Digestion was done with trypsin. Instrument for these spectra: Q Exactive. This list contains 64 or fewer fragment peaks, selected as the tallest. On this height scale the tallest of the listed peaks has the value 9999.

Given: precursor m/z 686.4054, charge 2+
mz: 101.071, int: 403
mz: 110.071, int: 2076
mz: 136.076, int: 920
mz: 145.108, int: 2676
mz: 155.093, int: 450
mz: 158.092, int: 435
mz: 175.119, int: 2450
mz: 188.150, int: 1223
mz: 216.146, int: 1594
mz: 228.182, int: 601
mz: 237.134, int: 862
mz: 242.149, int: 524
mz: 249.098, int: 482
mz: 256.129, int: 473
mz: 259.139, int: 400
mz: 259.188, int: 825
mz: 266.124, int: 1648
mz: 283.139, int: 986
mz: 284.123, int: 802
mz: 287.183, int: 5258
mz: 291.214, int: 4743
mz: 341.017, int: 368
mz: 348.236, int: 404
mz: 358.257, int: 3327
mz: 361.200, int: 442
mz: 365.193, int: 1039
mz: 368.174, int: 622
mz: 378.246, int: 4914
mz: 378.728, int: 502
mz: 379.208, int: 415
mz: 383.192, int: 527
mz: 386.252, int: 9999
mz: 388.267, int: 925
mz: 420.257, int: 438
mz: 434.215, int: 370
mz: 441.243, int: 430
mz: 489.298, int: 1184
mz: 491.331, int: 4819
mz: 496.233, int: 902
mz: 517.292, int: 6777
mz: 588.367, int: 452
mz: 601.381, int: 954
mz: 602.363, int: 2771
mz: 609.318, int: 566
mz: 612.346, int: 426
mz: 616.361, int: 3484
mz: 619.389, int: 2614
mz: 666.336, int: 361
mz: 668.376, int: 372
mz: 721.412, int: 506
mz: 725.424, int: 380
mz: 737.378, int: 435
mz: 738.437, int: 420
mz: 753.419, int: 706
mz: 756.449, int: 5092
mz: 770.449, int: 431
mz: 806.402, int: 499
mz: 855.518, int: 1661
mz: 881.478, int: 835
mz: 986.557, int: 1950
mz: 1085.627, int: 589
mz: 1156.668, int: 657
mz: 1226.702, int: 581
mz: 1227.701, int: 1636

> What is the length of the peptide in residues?
Residue count: 10.

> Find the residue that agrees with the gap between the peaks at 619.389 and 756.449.
Observed 137.060, residue mass 137.059, matched to histidine (H).

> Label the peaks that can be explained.
b3 at 386.25, b4 at 517.29, b2 at 287.18, y5 at 756.45, y2 at 378.25, y3 at 491.33, y1 at 291.21, b5 at 616.36, a3 at 358.26, y4-NH3 at 602.36, cleaved tag at 145.11, y4 at 619.39, immonium H at 110.07, y7 at 986.56, y6 at 855.52, internal-HQ at 266.12, b1 at 216.15, a1 at 188.15, a4 at 489.30, internal-VHQ at 365.19, y4-H2O at 601.38, internal-MVHQ at 496.23, internal-VH at 237.13, b7 at 881.48, a2 at 259.19, b6 at 753.42, y9 at 1156.67, internal-MVH at 368.17, y8 at 1085.63, internal-QL at 242.15, y5 2+ at 378.73, a5 at 588.37, b7 2+ at 441.24, y5-H2O at 738.44, internal-HQL at 379.21, immonium Q at 101.07, a6 at 725.42

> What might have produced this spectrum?
(itraq4)-AAVMVHQLSK(itraq4) (firm, 99%)

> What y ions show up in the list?
y1, y2, y3, y4, y5, y6, y7, y8 and y9.